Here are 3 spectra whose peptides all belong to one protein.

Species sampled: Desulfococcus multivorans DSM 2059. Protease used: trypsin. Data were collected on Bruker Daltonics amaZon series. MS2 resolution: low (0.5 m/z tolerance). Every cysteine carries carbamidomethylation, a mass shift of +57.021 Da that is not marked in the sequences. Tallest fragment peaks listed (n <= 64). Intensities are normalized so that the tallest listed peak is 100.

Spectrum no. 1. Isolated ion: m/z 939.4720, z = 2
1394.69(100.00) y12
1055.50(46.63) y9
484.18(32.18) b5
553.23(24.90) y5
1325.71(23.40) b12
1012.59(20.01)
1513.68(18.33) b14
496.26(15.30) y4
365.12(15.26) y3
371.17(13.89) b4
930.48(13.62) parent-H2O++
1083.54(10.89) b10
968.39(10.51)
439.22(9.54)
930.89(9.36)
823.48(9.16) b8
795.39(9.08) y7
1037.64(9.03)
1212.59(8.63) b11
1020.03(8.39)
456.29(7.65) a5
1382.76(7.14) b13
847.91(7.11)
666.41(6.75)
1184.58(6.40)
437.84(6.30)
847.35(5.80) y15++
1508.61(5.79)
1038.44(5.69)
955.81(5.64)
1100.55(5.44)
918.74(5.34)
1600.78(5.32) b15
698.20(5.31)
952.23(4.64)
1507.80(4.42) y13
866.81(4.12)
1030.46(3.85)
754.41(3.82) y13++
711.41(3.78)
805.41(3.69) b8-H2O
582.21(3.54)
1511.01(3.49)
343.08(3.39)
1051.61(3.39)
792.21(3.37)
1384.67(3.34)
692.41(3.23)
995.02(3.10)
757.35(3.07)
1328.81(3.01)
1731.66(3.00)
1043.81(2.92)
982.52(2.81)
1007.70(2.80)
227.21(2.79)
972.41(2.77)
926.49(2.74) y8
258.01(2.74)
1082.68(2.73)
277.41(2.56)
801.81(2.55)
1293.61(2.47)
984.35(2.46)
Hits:
#1 IAADIPLEEMEIGMSMK (0.99)

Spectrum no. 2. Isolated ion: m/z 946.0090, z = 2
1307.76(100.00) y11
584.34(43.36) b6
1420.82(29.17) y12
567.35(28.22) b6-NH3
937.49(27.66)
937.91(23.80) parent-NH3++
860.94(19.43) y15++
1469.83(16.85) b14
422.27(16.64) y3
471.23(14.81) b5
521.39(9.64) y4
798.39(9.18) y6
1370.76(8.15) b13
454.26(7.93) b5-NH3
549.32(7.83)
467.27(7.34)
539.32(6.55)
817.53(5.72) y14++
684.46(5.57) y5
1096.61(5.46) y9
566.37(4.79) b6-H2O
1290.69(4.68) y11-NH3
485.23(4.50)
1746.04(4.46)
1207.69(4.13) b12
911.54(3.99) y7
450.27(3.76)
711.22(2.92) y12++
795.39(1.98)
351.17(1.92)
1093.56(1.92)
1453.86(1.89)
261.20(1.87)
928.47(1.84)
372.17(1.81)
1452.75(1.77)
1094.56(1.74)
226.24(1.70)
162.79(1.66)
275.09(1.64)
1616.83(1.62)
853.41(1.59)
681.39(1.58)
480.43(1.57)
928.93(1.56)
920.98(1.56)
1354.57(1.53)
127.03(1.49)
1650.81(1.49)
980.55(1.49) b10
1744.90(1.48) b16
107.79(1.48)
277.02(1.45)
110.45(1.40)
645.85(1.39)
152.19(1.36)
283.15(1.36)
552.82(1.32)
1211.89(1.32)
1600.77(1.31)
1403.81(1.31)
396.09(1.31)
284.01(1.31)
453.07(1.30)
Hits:
#1 AVSNVLPNGQLNYVFQK (0.99)

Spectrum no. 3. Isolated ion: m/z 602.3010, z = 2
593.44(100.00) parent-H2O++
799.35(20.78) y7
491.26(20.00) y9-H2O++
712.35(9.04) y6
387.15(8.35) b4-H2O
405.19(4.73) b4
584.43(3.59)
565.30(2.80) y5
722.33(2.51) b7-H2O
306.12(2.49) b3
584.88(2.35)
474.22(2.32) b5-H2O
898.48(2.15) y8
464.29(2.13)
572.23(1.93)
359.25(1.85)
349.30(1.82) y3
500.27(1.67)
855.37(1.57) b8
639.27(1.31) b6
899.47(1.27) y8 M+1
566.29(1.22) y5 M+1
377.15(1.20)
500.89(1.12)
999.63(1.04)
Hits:
#1 FGTVSFTDTTK (0.99)

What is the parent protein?
DUF35 domain-containing protein (dsmv_3734, S7VKC5).

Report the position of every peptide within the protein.
FGTVSFTDTTK (15-25), IAADIPLEEMEIGMSMK (111-127), AVSNVLPNGQLNYVFQK (128-144).

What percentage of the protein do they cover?
45 of the 146 residues, or 31%.